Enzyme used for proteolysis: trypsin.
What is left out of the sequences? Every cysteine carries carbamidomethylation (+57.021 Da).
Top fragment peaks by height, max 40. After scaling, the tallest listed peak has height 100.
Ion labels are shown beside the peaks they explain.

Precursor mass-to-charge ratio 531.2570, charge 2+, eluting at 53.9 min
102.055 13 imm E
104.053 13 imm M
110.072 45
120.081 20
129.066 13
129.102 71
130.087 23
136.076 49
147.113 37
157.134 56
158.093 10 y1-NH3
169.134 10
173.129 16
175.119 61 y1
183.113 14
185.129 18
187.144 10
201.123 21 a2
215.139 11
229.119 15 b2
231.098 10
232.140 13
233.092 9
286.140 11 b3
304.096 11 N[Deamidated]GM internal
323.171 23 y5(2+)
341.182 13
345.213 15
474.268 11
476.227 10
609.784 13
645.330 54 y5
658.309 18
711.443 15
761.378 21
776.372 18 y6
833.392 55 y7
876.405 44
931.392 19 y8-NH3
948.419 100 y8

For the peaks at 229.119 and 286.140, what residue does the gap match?
They sit 57.021 apart, and that matches glycine (G) (residue mass 57.021).

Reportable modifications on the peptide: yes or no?
Affirmative: deamidation on N2.

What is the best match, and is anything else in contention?
LN[Deamidated]GMLNNER (prob. 99%)

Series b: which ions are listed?
b2 and b3.

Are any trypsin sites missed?
None.

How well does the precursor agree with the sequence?
Theoretical m/z 531.2558; mass error +2.2 ppm.